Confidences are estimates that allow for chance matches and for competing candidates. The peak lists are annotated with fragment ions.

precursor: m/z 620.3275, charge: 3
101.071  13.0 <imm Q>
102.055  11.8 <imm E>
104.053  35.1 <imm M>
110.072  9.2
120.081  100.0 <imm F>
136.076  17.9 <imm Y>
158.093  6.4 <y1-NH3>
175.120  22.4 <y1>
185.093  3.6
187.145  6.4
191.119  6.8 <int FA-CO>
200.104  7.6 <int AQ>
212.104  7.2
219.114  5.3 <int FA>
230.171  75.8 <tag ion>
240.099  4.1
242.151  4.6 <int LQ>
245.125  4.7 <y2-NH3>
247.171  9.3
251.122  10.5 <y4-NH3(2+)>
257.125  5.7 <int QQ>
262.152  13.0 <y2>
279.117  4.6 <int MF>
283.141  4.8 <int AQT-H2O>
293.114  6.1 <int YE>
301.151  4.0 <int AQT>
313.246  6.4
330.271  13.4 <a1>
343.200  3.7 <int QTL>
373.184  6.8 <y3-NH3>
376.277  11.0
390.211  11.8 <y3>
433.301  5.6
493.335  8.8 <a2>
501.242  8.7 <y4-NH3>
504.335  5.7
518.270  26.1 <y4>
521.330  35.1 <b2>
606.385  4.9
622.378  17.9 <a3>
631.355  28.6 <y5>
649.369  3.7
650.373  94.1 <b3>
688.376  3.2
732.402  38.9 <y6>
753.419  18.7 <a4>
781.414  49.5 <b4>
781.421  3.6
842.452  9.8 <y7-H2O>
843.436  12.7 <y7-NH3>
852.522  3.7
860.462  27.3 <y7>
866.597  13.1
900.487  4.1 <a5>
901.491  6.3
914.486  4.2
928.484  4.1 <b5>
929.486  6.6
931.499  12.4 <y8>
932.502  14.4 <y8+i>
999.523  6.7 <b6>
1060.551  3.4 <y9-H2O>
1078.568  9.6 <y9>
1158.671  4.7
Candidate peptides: {"K(tmt)YEMFAQTLQQSR": "98%"}
PTMs: a TMT 6/10/11-plex tag on K1
Calculated monoisotopic mass: 1857.9610 Da
Matched intensity: 87%
Protein match: Transitional endoplasmic reticulum ATPase (VCP, P55072)
Residues: 754-766
Species: Homo sapiens
Measured neutral mass: 1857.961 Da

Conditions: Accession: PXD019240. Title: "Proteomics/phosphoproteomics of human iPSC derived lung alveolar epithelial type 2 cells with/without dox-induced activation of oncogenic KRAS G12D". Taxonomy: Homo sapiens. Sample conditions: strain: iPSC line with NKX2-1 GFP and SFTPC tdTomato reporters; material: iPSC-derived alveolar epithelial type 2 cells; genotype: doxycycline-inducible KRAS G12D in AAVS1; extract: whole proteome; tmt mix: doxycycline vs vehicle. Proteolysis was carried out with trypsin. Instrument for these spectra: Q Exactive HF-X. These are deconvoluted peaks, so an ion of higher charge, the precursor included, can appear at its 1+ m/z.